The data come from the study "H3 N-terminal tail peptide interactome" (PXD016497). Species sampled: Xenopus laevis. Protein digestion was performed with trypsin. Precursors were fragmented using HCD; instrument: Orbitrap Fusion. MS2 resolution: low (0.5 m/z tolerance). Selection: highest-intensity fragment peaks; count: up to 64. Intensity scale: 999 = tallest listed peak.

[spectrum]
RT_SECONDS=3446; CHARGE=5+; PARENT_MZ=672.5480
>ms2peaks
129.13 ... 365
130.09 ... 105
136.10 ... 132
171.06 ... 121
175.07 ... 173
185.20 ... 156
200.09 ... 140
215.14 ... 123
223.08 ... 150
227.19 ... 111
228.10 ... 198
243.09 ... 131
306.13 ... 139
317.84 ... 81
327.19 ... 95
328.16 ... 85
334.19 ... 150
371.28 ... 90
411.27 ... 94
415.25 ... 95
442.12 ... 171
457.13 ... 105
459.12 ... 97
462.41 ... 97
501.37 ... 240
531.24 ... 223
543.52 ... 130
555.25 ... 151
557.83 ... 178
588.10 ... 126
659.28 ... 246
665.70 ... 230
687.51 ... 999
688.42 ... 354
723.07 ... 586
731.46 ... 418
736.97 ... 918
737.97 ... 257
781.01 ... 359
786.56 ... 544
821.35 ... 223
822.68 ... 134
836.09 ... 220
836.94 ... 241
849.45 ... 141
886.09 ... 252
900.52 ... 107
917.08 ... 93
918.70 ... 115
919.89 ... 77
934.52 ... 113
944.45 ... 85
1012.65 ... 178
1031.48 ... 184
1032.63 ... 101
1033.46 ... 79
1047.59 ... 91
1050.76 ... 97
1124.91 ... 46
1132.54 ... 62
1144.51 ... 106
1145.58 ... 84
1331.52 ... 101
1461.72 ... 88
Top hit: IRHVDAHATLSDGVVVQVMGELSNNGQPMRK (prob. 99%)
Chemical formula: C141H236N46O45S2
Monoisotopic mass: 3357.7034 Da
Stretches of unproven order: I1-H7, L10-G13, V16-V18, M19-E21, N24-G26, P28-K31
Fragment matches:
687.51	b13(2+)
736.97	b14(2+)
786.56	b15(2+)
731.46	y13(2+)
129.13	y1-18
659.28	y5
501.37	b9(2+)
531.24	y4
836.09	b16(2+) or y15-18(2+)
1031.48	y9
900.52	b8
1144.51	y10
1032.63	y9 iso1
415.25	b7(2+)
1461.72	y13
944.45	y8
1145.58	y10 iso1